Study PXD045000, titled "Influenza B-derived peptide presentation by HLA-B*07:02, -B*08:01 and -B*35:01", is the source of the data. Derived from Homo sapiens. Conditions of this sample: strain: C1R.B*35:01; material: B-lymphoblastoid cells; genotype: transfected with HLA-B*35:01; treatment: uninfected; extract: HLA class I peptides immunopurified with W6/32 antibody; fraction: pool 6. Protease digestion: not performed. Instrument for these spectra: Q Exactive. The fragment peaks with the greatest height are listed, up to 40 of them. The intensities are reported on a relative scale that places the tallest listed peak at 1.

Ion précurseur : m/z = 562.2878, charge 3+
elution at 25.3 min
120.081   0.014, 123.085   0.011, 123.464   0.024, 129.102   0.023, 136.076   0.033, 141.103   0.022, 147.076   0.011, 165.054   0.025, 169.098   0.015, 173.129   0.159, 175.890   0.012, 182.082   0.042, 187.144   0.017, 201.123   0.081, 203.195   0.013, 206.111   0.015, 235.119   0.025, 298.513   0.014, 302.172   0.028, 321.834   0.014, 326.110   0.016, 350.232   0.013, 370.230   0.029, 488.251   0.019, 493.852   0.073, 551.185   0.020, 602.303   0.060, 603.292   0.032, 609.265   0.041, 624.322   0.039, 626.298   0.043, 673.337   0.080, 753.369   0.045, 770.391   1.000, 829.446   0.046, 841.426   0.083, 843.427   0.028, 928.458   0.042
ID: TVTLNNNSAPANRANQ (99%)
Modified residues: none
Chemical formula: C67H113N25O26
Calculated mass: 1683.8289 Da
Error: +7.5 ppm
Intensity explained: 72%
Bond coverage: 8 of 15
Protein: Kinase D-interacting substrate of 220 kDa (KIDINS220, Q9ULH0)
Location: 1682-1697
Taxon: Homo sapiens
Observed mass: 1683.842 Da
Interpreted peaks: 770.39 = y7, 173.13 = a2, 841.43 = y8, 201.12 = b2, 673.34 = y6, 602.30 = y5, 753.37 = y7-NH3, 928.46 = y9, 624.32 = int PANRAN, 302.17 = b3, 141.10 = int AP-CO, 169.10 = int AP, 147.08 = y1